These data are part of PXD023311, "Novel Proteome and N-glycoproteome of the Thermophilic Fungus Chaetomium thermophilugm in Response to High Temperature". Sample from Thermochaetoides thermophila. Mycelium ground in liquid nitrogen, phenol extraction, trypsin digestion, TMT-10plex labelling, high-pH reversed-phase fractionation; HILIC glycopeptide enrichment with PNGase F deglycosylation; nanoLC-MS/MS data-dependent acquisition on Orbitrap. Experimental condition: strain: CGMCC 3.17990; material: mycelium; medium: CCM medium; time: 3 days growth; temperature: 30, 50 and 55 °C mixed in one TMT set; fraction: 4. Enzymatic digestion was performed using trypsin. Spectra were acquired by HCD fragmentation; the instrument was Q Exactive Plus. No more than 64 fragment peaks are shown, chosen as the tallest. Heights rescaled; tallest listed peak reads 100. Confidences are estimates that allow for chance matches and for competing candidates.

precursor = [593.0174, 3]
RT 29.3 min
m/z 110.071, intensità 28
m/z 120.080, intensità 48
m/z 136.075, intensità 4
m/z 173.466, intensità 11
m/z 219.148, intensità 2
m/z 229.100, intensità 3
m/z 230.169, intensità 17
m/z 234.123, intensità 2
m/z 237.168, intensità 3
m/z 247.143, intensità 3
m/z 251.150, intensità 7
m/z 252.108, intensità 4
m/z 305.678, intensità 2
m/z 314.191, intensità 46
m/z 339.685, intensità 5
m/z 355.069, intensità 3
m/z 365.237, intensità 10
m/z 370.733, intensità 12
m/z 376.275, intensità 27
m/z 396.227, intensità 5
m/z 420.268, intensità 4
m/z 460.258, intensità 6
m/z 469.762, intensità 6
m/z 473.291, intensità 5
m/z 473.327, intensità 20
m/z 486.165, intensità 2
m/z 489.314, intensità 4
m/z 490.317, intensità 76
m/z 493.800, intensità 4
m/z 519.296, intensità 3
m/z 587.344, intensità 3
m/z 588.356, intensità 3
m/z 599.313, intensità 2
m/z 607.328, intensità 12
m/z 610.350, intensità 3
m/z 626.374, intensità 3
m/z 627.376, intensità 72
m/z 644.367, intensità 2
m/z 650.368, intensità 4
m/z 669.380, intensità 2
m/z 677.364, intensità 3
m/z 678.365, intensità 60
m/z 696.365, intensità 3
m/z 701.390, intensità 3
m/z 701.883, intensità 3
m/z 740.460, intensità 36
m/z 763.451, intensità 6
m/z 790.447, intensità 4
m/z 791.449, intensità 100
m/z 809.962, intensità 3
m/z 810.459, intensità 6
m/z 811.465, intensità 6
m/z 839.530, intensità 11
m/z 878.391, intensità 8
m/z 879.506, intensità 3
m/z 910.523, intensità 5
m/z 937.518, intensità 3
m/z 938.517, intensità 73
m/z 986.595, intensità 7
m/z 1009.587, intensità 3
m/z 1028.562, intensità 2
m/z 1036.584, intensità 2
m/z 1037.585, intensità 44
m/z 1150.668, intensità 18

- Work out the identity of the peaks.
  m/z 376.275: y1+ +K[+229.1629]
m/z 490.317: y2+ +N
m/z 627.376: y3+ +H
m/z 314.191: y3++
m/z 740.460: y4+ +L
m/z 370.733: y4++
m/z 839.530: y5+ +V
m/z 420.268: y5++
m/z 986.595: y6+ +F
m/z 493.800: y6++
m/z 460.258: b2+ +[+229.1629]-TE
m/z 607.328: b3+ +F
m/z 678.365: b4+ +A
m/z 791.449: b5+ +I
m/z 938.517: b6+ +F
m/z 1037.585: b7+ +V
m/z 1150.668: b8+ +L
m/z 644.367: b9++ +H
m/z 701.390: b10++ +N
m/z 473.291: y2-NH3+
m/z 610.350: y3-NH3+
m/z 305.678: y3-NH3++
m/z 650.368: a4+
m/z 763.451: a5+
m/z 910.523: a6+
m/z 1009.587: a7+
m/z 587.344: prec-NH3+++
m/z 219.148: int. FV-CO
m/z 247.143: int. FV
m/z 251.150: int. LH
m/z 252.108: int. HN
m/z 110.071: immonium H
m/z 120.080: immonium F
m/z 230.169: intact tag

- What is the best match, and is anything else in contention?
  [+229.1629]-TEFAIFVLHNK[+229.1629] (confidence 0.99)

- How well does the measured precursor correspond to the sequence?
  -2.0 ppm, based on a calculated m/z of 593.0186.

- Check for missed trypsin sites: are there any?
  There are none.

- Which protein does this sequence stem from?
  Xanthine phosphoribosyltransferase-like protein (CTHT_0044900, G0S983, Chaetomium thermophilum), residues 145 to 155.

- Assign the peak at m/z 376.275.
  The ion y1+ gives the peak at m/z 376.275; it corresponds to the last residue (K), charge 1+.